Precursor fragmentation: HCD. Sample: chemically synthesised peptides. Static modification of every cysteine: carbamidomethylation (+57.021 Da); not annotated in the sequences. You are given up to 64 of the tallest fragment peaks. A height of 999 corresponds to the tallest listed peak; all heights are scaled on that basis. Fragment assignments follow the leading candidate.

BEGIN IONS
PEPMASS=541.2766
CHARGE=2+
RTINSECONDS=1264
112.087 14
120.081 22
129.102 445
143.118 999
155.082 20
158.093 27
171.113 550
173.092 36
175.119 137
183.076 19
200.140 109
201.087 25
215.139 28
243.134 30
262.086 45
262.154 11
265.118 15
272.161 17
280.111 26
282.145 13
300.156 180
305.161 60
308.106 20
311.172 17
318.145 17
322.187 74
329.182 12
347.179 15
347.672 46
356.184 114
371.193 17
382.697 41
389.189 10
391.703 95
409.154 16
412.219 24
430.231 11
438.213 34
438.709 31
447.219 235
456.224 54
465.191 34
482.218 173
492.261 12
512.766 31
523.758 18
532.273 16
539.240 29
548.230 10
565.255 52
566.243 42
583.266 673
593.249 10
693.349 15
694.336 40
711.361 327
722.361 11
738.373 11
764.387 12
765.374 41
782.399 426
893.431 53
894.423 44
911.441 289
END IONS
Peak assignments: 175.119 = y1 +R | 322.187 = y2 +F | 482.218 = y3 +C | 583.266 = y4 +T | 711.361 = y5 +K | 356.184 = y5²⁺ | 782.399 = y6 +A | 391.703 = y6²⁺ | 911.441 = y7 +E | 456.224 = y7²⁺ | 512.766 = y8²⁺ +L | 171.113 = b2 +GL | 300.156 = b3 +E | 371.193 = b4 +A | 158.093 = y1-NH3 | 305.161 = y2-NH3 | 465.191 = y3-NH3 | 565.255 = y4-H2O | 566.243 = y4-NH3 | 693.349 = y5-H2O | 694.336 = y5-NH3 | 347.179 = y5-H2O²⁺ | 347.672 = y5-NH3²⁺ | 764.387 = y6-H2O | 765.374 = y6-NH3 | 382.697 = y6-H2O²⁺ | 893.431 = y7-H2O | 447.219 = y7-H2O²⁺ | 282.145 = b3-H2O | 143.118 = a2 | 272.161 = a3 | 532.273 = precursor-H2O²⁺ | 173.092 = int. EA-CO | 183.076 = int. EA-H2O | 200.140 = int. AK | 201.087 = int. EA | 215.139 = int. LE-CO | 243.134 = int. LE | 262.086 = int. TC | 280.111 = int. CF-CO | 308.106 = int. CF | 311.172 = int. EAK-H2O | 329.182 = int. EAK | 409.154 = int. TCF | 430.231 = int. EAKT | 112.087 = R-NH3 immonium | 120.081 = F immonium
Candidate peptides: {"GLEAKTCFR": "very strong"}
Mods: only the fixed ones | Mass error: +0.0 ppm | Bonds covered: 8 of 8 | Measured neutral mass: 1080.539 Da